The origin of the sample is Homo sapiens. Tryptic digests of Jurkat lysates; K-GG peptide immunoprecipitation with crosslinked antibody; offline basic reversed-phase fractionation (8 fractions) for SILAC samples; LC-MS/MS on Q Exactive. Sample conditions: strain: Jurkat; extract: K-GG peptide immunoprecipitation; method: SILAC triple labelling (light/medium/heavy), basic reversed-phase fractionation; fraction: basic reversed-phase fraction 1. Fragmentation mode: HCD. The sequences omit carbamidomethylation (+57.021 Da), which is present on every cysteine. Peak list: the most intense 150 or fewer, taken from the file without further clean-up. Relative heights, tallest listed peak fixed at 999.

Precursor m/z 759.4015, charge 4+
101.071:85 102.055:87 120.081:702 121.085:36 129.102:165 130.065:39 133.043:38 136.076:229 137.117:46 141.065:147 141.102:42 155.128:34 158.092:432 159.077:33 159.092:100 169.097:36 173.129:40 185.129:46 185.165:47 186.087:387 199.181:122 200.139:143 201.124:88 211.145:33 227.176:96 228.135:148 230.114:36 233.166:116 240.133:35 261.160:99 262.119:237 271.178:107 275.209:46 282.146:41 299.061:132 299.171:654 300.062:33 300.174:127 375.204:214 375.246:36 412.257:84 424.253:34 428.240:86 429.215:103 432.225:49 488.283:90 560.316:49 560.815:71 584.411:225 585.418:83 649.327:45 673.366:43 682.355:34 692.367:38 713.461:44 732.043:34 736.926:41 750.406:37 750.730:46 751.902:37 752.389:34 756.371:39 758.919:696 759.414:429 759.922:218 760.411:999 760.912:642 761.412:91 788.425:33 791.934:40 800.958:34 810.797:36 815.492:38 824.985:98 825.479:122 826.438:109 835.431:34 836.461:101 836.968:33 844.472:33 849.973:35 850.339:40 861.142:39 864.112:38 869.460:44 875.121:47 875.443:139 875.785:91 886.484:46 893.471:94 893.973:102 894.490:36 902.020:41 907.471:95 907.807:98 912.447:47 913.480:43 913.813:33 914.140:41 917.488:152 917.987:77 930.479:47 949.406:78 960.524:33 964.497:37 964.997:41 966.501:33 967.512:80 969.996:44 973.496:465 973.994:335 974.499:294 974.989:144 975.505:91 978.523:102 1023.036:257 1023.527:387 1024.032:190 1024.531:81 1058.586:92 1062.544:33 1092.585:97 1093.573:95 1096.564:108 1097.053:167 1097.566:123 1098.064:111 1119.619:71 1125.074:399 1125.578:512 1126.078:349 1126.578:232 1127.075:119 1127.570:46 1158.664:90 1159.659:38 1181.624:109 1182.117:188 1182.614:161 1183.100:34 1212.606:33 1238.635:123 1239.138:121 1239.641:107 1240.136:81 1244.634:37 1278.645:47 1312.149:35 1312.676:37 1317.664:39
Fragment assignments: 233.166 -> y(6)+++, 893.471 -> y(16)++, 973.496 -> y(17)++ +C, 649.327 -> y(17)+++, 1023.036 -> y(18)++ +V, 682.355 -> y(18)+++, 1096.564 -> y(19)++ +F, 1125.074 -> y(20)++ +G, 750.406 -> y(20)+++, 1181.624 -> y(21)++ +L, 1238.635 -> y(22)++ +N, 875.121 -> y(23)+++ +F, 186.087 -> b(2) +NA, 299.171 -> b(3) +L, 412.257 -> b(4) +L, 673.366 -> b(6) +FN, 791.934 -> y(14)-NH3++, 964.497 -> y(17)-H2O++, 282.146 -> b(3)-NH3, 826.438 -> b(8)-NH3, 158.092 -> a(2), 271.178 -> a(3), 432.225 -> FNLG internal, 488.283 -> LLFN internal, 102.055 -> imm(E), 120.081 -> imm(F), 133.043 -> imm(C(cam)), 121.085 -> imm(F) iso1, 300.174 -> b(3) iso1, 893.973 -> y(16)++ iso1, 964.997 -> y(17)-H2O++ iso1, 973.994 -> y(17)++ iso1, 974.499 -> y(17)++ iso2, 1125.578 -> y(20)++ iso1, 1126.078 -> y(20)++ iso2, 1126.578 -> y(20)++ iso3, 1182.117 -> y(21)++ iso1, 1182.614 -> y(21)++ iso2, 1239.138 -> y(22)++ iso1, 1239.641 -> y(22)++ iso2, 1240.136 -> y(22)++ iso3
Likeliest peptide: NALLFNLGFVCDAQ(deam)AKTCALEPIVKKL (confidence 0.90)
Mods: deamidation on Q14
Chemical formula: C137H224N34O39S2
Theoretical neutral mass: 3033.6031 Da
From protein: GATOR1 complex protein NPRL2 (NPRL2, Q8WTW4)
Protein's organism: Homo sapiens
Residues the ladder does not order: N1-A2, D12-E21, P22-L27